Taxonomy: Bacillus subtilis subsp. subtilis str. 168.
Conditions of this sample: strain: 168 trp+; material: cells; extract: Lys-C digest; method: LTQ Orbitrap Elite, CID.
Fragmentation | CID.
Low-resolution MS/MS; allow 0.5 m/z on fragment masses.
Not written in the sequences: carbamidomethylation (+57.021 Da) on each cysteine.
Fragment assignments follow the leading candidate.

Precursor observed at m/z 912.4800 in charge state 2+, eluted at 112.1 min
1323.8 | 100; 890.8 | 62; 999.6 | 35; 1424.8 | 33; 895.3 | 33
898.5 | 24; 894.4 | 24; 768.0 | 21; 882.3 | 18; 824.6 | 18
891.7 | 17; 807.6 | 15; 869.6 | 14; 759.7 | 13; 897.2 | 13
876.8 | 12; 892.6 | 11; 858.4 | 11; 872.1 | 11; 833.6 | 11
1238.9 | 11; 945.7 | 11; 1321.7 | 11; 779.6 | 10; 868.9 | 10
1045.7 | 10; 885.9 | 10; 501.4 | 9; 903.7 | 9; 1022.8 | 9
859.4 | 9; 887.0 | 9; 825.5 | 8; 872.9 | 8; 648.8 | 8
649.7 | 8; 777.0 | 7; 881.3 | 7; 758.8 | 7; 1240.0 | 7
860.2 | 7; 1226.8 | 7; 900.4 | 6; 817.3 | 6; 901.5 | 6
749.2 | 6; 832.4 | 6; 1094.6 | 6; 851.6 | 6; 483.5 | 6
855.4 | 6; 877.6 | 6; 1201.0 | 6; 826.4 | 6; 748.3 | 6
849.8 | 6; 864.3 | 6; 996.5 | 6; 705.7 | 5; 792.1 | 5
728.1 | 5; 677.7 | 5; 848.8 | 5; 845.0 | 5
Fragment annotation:
779.6 y6
999.6 y8
1226.8 y10
1323.8 y11
1424.8 y12
777.0 y13++
833.6 y14++
501.4 b5
882.3 b9
1045.7 b10
1321.7 b12
1094.6 y9-H2O
824.6 y14-H2O++
483.5 b5-H2O
807.6 b8-H2O
903.7 prec-H2O++
Ranking: {"SALQTPNIGYYLNLEK": "99%"}
Modifications: none
Chemical formula: C83H130N20O26
Theoretical neutral mass: 1822.9465 Da
Precursor error: -0.6 ppm
Matched intensity: 38%
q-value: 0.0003
Organism: Bacillus subtilis